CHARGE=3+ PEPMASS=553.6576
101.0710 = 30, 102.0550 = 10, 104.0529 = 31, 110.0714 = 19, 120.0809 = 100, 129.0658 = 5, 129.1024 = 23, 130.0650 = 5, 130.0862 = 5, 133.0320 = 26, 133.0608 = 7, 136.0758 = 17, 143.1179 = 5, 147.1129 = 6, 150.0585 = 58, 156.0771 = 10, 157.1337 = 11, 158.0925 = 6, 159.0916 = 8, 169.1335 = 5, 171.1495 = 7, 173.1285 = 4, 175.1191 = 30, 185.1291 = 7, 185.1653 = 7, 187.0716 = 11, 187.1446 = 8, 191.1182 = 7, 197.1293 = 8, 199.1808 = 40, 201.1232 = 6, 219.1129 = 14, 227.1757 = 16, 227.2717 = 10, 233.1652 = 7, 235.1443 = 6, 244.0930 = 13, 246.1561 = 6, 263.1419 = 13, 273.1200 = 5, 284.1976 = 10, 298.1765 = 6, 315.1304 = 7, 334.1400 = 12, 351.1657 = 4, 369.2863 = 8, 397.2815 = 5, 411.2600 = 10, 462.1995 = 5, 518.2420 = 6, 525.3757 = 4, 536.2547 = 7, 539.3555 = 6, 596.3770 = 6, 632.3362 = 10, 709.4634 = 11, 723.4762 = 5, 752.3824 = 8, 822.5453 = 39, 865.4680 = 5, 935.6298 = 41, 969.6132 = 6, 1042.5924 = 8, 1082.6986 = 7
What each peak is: y1 +M = 150.0585, y2 +I = 263.1419, b2 +IL = 227.1757, b3 +G = 284.1976, b4 +L = 397.2815, b5 +K = 525.3757, b7 +PT = 723.4762, b8 +V = 822.5453, b9 +I = 935.6298, b10 +F = 1082.6986, a2 = 199.1808, a4 = 369.2863, internal-TV-CO = 173.1285, internal-AD = 187.0716, internal-FA-CO = 191.1182, internal-TV = 201.1232, internal-FA = 219.1129, internal-DQ = 244.0930, internal-PTV = 298.1765, internal-ADQ = 315.1304, internal-FAD = 334.1400, internal-PTVI = 411.2600, internal-FADQ = 462.1995, imm(Q) = 101.0710, imm(M) = 104.0529, imm(F) = 120.0809
Possible sequences:
1) ILGLKPTVIFADQIM - 0.99
Modified residues: none
Elemental formula: C78H131N17O20S
Backbone bonds with an ion: 10 of 14
Measured neutral mass: 1657.951 Da

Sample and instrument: Digested with trypsin. Fragmentation was carried out by HCD.